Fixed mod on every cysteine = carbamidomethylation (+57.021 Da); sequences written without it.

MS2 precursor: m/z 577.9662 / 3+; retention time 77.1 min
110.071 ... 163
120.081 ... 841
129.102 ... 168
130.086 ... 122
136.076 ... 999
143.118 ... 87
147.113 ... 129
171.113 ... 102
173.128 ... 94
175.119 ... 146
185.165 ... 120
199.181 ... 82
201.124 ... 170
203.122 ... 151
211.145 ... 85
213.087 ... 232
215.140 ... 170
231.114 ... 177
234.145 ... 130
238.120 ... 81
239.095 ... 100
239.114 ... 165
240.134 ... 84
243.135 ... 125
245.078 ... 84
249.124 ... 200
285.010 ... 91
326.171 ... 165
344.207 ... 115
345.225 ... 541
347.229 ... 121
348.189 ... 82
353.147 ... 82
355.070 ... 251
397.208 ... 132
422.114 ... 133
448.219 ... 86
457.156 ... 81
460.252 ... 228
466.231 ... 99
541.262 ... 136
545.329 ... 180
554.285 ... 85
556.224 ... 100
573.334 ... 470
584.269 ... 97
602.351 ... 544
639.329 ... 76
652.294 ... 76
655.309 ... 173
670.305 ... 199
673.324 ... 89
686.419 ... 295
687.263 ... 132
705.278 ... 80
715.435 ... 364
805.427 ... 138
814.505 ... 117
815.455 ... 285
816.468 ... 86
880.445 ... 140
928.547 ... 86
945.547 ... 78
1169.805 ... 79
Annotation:
mz,ion
175.119,y(1)
345.225,y(3)
460.252,y(4)
573.334,y(5)
686.419,y(6)
815.455,y(7)
928.547,y(8)
231.114,b(2)
705.278,b(6)
687.263,b(6)-18
203.122,a(2)
Proposed peptide: MVDEETVLEILDGIR (0.99)
Modifications: none | Theoretical neutral mass: 1730.8761 Da | Protein: ATPase (GQ588_05535, A0A857DIX7) | Protein positions: 29-43 | Species: Dehalobacter restrictus | Observed mass: 1730.877 Da | Residues whose order the peaks leave open: M1-V2, D3-T6, G13-I14

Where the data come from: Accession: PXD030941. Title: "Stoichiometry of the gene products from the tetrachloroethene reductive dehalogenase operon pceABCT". The sample originates from Dehalobacter restrictus. Sonication lysis, ultracentrifugation into soluble and membrane fractions, RapiGest, reduction/alkylation, Trypsin/LysC digestion, C18 stage tip; nanoLC C18 150 min gradient on Orbitrap Exploris 480, DDA top10 HCD. The protease here was trypsin. Mass spectrometer: Orbitrap Exploris 480. Fragmentation method: HCD.